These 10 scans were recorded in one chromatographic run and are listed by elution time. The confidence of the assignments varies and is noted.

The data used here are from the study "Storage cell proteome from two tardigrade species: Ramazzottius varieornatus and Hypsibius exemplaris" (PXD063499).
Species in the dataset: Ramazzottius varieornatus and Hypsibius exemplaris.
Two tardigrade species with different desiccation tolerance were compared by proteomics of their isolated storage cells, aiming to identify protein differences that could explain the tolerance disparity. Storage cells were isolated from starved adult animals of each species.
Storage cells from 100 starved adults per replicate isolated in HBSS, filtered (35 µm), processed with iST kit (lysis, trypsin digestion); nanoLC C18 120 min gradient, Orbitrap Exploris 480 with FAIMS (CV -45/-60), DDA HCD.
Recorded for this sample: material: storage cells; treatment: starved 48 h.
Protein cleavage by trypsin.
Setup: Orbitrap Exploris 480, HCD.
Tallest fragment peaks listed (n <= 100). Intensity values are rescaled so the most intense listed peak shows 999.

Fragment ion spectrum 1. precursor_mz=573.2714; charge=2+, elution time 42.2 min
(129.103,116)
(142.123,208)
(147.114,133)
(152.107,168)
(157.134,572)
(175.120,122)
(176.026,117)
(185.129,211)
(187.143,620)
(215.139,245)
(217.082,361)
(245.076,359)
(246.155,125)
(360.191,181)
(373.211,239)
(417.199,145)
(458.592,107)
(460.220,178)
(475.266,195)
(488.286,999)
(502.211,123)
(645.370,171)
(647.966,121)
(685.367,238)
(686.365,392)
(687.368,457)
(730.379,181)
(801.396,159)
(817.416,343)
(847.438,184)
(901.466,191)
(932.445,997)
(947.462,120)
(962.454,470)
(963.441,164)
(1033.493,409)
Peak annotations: nothing assigned
Leading candidate: unknown

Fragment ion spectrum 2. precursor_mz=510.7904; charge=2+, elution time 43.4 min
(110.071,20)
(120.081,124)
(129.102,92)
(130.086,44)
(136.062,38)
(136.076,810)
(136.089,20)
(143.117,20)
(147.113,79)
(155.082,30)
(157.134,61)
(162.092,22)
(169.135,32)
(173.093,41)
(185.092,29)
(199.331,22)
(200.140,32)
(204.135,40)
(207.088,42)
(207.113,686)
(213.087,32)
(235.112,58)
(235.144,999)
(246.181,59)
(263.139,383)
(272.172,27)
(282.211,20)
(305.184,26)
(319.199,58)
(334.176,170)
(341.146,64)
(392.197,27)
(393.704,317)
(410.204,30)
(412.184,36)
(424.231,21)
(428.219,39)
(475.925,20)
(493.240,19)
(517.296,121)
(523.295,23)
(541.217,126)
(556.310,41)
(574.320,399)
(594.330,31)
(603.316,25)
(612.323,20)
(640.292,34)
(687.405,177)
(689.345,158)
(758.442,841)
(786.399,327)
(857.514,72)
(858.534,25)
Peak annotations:
- 129.10: y1-H2O+
- 130.09: y1-NH3+
- 136.08: immonium Y
- 147.11: y1+
- 155.08: GP internal
- 173.09: TA internal
- 200.14: y2-H2O+
- 235.14: a2+
- 263.14: b2+
- 319.20: y3+
- 334.18: b3+
- 517.30: y5+
- 556.31: y6-H2O+
- 574.32: y6+
- 687.41: y7+
- 758.44: y8+
- 857.51: y9+
Leading candidate: YVAIGPTTAK
Confidence: confident, 99%
Modifications: none
Molecular formula: C47H77N11O14
Error: +1.1 ppm
Protein: Nicotinamide/nicotinic acid mononucleotide adenylyltransferase 3 (RvY_04610-1, A0A1D1USU4)

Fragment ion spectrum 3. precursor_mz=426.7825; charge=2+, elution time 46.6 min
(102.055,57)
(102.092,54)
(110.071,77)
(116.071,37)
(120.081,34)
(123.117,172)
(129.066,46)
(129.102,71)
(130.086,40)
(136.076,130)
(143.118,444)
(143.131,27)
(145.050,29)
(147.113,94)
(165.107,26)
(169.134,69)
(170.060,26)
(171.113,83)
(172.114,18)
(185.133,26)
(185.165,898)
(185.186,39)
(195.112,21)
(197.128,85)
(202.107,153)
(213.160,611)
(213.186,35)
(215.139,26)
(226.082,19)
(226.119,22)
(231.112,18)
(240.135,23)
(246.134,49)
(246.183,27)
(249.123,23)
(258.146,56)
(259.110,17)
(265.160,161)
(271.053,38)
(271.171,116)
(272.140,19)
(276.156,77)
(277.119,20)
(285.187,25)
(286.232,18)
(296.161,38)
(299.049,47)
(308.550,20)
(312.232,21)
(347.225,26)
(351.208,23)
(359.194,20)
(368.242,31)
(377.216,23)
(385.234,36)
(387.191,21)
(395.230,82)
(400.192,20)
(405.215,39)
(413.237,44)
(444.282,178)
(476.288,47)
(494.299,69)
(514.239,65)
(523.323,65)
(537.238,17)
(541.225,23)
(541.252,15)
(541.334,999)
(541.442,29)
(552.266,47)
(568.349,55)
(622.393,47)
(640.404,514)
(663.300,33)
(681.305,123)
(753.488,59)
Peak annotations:
- 129.10: y1-H2O+
- 130.09: y1-NH3+
- 147.11: y1+
- 169.13: VP-CO internal
- 185.17: a2+
- 195.11: PP internal
- 197.13: VP internal
- 213.16: b2+
- 246.18: y2+
- 271.17: y5++
- 296.16: PPT internal
- 312.23: b3+
- 347.23: y3+
- 368.24: y7-H2O++
- 395.23: VPPT internal
- 444.28: y4+
- 523.32: y5-H2O+
- 541.33: y5+
- 622.39: y6-H2O+
- 640.40: y6+
- 753.49: y7+
Leading candidate: VIVPPTVK
Confidence: confident, 99%
Modifications: none
Molecular formula: C41H73N9O10
Error: +2.8 ppm
Protein: 1-Cys peroxiredoxin (RvY_07642-1, A0A1D1V2X3)

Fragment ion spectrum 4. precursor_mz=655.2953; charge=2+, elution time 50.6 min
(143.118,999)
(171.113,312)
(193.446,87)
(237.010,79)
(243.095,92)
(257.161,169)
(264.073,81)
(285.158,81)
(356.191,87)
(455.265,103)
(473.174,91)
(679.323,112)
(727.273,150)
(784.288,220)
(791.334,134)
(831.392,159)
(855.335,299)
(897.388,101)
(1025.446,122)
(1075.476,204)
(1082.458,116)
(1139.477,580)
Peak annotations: nothing assigned
Leading candidate: none found

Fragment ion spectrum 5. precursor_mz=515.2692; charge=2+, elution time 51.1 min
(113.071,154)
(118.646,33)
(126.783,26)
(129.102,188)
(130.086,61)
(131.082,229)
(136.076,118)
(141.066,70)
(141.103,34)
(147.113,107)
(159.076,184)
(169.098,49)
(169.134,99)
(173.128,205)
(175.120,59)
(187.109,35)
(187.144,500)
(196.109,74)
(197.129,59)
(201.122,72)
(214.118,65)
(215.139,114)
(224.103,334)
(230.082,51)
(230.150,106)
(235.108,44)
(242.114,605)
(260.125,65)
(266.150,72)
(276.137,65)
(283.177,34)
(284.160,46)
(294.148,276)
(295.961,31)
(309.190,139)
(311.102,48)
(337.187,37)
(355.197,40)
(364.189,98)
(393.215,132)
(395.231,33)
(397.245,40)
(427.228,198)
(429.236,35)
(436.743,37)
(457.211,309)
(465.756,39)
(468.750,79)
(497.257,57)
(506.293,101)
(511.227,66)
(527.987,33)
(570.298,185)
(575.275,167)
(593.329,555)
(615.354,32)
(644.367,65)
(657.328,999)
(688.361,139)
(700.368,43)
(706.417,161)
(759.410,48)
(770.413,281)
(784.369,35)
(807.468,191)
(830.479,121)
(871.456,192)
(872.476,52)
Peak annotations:
- 129.10: y1-H2O+
- 130.09: y1-NH3+
- 131.08: a2+
- 136.08: immonium Y
- 141.07: b2-H2O+
- 147.11: y1+
- 159.08: b2+
- 173.13: IS-CO internal
- 187.14: TI-CO internal
- 197.13: TI-H2O internal
- 201.12: IS internal
- 215.14: TI internal
- 230.15: y2-CH4SO+
- 242.11: b3-H2O+
- 260.13: b3+
- 276.14: y2-H2O+
- 294.15: y2+
- 355.20: b4-H2O+
- 364.19: SLY internal
- 393.22: y3-CH4SO+
- 427.23: y7-H2O++
- 457.21: y3+
- 570.30: y4+
- 593.33: y5-CH4SO+
- 657.33: y5+
- 706.42: y6-CH4SO+
- 770.41: y6+
- 871.46: y7+
Leading candidate: GTTISLYM[Oxidation]K
Confidence: confident, 99%
Modifications: oxidation on M8
Molecular formula: C45H76N10O15S
Error: +2.5 ppm
Protein: HSP90-1 (RvY_05327-1, A0A1D1UUN8)

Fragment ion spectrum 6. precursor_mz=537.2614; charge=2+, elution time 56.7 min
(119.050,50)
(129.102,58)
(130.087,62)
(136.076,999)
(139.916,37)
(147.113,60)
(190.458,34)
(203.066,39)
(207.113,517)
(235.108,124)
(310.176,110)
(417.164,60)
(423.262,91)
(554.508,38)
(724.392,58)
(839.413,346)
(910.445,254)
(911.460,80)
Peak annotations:
- 129.10: y1-H2O+
- 130.09: y1-NH3+
- 136.08: immonium Y
- 147.11: y1+
- 203.07: DS internal
- 207.11: a2+
- 235.11: b2+
- 310.18: y2+
- 417.16: DSVD internal
- 423.26: y3+
- 724.39: y6+
- 839.41: y7+
- 910.45: y8+
Leading candidate: YADSVDLYK
Confidence: confident, 98%
Modifications: none
Molecular formula: C49H72N10O17
Error: +0.5 ppm
Protein: Signal recognition particle subunit SRP72 (RvY_16879-1, A0A1D1W038)

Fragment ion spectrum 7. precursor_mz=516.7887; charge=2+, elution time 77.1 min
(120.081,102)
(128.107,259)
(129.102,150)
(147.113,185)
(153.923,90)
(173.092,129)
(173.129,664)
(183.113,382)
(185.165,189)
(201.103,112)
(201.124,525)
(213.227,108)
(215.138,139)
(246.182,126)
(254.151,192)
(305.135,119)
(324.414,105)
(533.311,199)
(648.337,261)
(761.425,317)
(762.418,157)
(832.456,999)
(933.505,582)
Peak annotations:
- 129.10: y1-H2O+
- 147.11: y1+
- 173.09: TA internal
- 173.13: a2+
- 183.11: b2-H2O+
- 201.12: b2+
- 246.18: y2+
- 254.15: b3-H2O+
- 533.31: y4+
- 648.34: y5+
- 761.43: y6+
- 832.46: y7+
- 933.51: y8+
Leading candidate: VTALDWTVK
Confidence: confident, 99%
Modifications: none
Molecular formula: C48H77N11O14
Error: -2.2 ppm
Protein: Vitellogenin domain-containing protein (RvY_17524-1, A0A1D1W2G2)

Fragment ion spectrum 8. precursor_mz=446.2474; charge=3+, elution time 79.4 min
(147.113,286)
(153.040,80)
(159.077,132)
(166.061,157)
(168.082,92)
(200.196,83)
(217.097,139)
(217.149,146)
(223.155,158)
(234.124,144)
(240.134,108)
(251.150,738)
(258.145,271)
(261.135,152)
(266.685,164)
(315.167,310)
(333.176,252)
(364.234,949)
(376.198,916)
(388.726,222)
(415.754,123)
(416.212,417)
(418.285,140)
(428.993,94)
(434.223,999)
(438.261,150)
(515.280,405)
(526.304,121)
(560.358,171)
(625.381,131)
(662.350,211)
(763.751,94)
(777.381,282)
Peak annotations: nothing assigned
Leading candidate: not identified

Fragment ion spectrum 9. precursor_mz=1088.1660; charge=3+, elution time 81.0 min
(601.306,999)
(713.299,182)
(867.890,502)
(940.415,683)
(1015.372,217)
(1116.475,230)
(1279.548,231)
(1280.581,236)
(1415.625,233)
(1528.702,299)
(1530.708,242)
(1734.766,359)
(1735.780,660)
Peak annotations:
- 601.31: y5+
- 867.89: y16++
- 940.42: b8+
- 1279.55: y11+
- 1415.63: b13+
- 1528.70: b14+
- 1734.77: y16+
- 1735.78: y16+ iso1
Leading candidate: TFHNPDEVPGSSFLPEGTAYNSAQDPQNSR
Confidence: possible, 60%

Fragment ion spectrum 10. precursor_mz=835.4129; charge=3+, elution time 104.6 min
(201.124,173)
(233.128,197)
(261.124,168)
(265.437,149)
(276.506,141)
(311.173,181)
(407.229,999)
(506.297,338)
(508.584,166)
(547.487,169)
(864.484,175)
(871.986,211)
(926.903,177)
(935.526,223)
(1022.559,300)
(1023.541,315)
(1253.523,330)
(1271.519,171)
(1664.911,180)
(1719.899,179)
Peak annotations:
- 201.12: LS internal
- 233.13: PY-CO internal
- 261.12: PY internal
- 407.23: y3+
- 506.30: y4+
- 864.48: y8+
- 935.53: y9+
- 1022.56: y10+
Leading candidate: FGGSTEVFADDGSVLSASTVAVPYK
Confidence: possible, 60%